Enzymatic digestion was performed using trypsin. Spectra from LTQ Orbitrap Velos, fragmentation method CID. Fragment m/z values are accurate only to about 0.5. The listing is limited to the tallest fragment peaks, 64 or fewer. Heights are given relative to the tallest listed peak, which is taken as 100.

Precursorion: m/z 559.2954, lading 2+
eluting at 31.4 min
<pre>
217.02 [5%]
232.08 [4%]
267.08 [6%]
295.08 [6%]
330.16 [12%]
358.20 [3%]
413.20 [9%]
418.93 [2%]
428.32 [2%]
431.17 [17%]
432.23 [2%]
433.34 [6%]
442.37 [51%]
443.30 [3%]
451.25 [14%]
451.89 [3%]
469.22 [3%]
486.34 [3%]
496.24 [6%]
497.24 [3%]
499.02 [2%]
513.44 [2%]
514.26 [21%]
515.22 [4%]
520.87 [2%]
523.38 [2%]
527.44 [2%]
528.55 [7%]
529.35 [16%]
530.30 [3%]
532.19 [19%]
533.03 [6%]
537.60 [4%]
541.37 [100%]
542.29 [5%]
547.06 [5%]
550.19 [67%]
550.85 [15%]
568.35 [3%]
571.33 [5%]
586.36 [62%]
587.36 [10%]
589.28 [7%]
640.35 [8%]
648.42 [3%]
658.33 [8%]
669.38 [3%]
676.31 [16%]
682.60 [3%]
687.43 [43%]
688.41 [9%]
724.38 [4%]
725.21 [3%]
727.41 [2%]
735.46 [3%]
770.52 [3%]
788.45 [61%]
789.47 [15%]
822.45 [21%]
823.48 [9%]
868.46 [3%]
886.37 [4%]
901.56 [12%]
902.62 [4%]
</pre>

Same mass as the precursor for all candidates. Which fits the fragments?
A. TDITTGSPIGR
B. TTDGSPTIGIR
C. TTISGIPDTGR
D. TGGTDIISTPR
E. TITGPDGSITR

Choice A, TDITTGSPIGR. Tally of matched b and y ions: 15 for A, 0 for B, 5 for C, 4 for D and 4 for E.

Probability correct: 0.99
Identified fragments:
232.08,y2
442.37,y4
529.35,y5
586.36,y6
687.43,y7
788.45,y8
901.56,y9
451.25,y9^2
217.02,b2
330.16,b3
431.17,b4
532.19,b5
589.28,b6
676.31,b7
568.35,y6-18
669.38,y7-18
770.52,y8-18
413.20,b4-18
514.26,b5-18
571.33,b6-18
658.33,b7-18
868.46,b9-18
550.19,precursor-18^2
432.23,b4 13C
443.30,y4 13C
515.22,b5-18 13C
530.30,y5 13C
533.03,b5 13C
587.36,y6 13C
688.41,y7 13C
789.47,y8 13C
902.62,y9 13C